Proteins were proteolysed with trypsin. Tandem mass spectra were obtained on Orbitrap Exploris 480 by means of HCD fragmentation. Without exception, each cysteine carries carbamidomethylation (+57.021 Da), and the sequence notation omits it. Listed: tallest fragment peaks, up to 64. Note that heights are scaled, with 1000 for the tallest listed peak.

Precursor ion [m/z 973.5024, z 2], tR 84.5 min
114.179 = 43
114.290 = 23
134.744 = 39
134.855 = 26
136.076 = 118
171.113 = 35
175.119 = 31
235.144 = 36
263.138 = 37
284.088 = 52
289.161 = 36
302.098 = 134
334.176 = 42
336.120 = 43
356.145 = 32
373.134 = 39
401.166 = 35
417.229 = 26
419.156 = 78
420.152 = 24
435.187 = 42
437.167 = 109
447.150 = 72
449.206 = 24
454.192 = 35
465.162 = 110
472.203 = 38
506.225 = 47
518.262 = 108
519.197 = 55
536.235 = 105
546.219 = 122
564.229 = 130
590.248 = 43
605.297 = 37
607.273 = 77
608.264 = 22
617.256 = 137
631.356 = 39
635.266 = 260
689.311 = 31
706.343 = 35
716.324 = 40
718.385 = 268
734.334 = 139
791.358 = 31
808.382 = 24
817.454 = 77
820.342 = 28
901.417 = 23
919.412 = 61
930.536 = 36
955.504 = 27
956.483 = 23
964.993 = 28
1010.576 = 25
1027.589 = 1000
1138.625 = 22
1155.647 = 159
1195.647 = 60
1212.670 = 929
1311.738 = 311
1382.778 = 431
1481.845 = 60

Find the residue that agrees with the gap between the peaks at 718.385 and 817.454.
The gap amounts to 99.069; the matching residue is valine (V) at residue mass 99.068.

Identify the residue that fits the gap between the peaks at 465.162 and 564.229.
Measured gap 99.067 versus residue mass 99.068: a match to valine (V).

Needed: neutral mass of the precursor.
M = (m/z − 1.00728) × 2 = 1944.990 Da.

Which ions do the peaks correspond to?
175.119 = y1 | 289.161 = y2 | 631.356 = y5 | 718.385 = y6 | 817.454 = y7 | 930.536 = y8 | 1027.589 = y9 | 1155.647 = y10 | 1212.670 = y11 | 1311.738 = y12 | 1382.778 = y13 | 1481.845 = y14 | 302.098 = b3 | 465.162 = b4 | 564.229 = b5 | 635.266 = b6 | 734.334 = b7 | 791.358 = b8 | 919.412 = b9 | 1138.625 = y10-NH3 | 1195.647 = y11-NH3 | 284.088 = b3-H2O | 447.150 = b4-H2O | 546.219 = b5-H2O | 617.256 = b6-H2O | 716.324 = b7-H2O | 437.167 = a4 | 536.235 = a5 | 607.273 = a6 | 706.343 = a7 | 964.993 = prec-NH3^2 | 171.113 = int. VA | 235.144 = int. YV-CO | 263.138 = int. YV | 334.176 = int. YVA | 336.120 = int. GDY | 435.187 = int. GDYV | 449.206 = int. DYVA | 136.076 = imm(Y)

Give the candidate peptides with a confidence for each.
EGDYVAVGQPLVSITQNR 99%

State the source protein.
Nickel and cobalt resistance protein CnrB (cnrB, A0A6N2R7R8, Bacteroides intestinalis), residues 232 to 249 (other genes whose proteins hold it: 6).

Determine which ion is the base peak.
At m/z 1027.589 the ion is y9, which denotes the last 9 residues (PLVSITQNR), charge 1+.

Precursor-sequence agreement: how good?
Computed m/z 973.5025, giving -0.1 ppm error.